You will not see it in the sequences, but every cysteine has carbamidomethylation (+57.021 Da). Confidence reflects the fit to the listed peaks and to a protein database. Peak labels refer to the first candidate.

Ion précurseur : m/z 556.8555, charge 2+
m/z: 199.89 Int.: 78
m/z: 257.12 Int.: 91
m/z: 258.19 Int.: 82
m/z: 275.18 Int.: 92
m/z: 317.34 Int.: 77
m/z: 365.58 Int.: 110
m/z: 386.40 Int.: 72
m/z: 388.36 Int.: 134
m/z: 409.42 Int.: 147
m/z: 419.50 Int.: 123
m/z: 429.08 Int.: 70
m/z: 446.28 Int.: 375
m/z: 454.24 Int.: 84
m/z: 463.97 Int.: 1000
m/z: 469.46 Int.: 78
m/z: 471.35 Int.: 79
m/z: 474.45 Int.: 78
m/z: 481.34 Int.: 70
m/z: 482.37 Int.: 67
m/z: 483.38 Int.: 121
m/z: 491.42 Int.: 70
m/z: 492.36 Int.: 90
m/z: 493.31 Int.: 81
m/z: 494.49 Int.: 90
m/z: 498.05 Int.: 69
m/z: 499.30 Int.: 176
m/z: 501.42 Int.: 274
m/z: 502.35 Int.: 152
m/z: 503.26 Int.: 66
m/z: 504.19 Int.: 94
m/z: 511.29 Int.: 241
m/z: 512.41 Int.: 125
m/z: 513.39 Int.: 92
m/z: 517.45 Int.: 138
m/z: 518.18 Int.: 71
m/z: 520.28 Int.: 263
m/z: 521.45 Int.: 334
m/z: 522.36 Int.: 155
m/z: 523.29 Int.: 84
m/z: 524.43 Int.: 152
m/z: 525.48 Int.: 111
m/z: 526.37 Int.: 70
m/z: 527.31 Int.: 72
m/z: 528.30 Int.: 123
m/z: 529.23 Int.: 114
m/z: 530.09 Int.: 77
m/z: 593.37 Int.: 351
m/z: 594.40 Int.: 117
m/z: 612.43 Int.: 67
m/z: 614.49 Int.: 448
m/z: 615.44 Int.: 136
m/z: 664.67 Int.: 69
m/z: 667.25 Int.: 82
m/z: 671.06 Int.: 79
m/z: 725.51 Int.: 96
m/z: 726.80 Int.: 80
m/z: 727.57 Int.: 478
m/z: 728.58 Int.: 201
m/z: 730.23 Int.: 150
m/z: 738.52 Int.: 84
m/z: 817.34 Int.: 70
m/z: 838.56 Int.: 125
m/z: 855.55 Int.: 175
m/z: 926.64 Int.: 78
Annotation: 275.18: y2 +KK, 388.36: y3 +L, 501.42: y4 +L, 614.49: y5 +L, 727.57: y6 +I, 855.55: y7 +Q, 926.64: y8 +A, 463.97: y8++, 521.45: y9++ +D, 499.30: b5, 612.43: b6 +L, 725.51: b7 +L, 838.56: b8 +L, 483.38: y4-H2O, 481.34: b5-H2O, 471.35: a5, 615.44: y5 iso1, 728.58: y6 iso1
First choice: ADAQILLLKK
Confidence: confident, 99%
Close rivals: nothing close
Mods: none
Chemical formula: C51H93N13O14
Monoisotopic mass: 1111.6965 Da
Mass error: -0.0 ppm
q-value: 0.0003
Taxon: Trypanosoma cruzi
Residues the ladder does not order: none

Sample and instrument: Taxonomy: Trypanosoma cruzi Dm28c. The sample: strain: Dm28c; genotype: wild type. The protease here was trypsin. Instrument | LTQ Orbitrap XL ETD. Fragment m/z values are accurate only to about 0.5.